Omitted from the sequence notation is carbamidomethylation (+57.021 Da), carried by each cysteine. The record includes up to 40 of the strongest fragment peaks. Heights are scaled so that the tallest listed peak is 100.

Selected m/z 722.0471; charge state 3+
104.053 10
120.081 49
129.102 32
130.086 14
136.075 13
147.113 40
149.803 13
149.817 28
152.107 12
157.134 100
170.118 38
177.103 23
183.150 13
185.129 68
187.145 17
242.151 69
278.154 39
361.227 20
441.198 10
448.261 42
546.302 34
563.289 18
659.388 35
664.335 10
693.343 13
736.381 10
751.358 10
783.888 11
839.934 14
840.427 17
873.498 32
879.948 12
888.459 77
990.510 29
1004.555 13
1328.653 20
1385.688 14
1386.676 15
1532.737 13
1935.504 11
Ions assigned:
104.053	imm. M
120.081	imm. F
129.102	y1-H2O
130.086	y1-NH3
147.113	y1
157.134	a2
185.129	b2
242.151	b3
278.154	y2
448.261	y4
563.289	y5
664.335	y6
839.934	y14++
879.948	y15-NH3++
888.459	y15++
990.510	y17++
Hits:
  ALGFPLERPK(hib)SMSTDGLMK - 70%

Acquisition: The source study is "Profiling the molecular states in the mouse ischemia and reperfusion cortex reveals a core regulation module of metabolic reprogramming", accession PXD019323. Sample species: Mus musculus. enzyme=trypsin. Measured on Q Exactive Plus (HCD).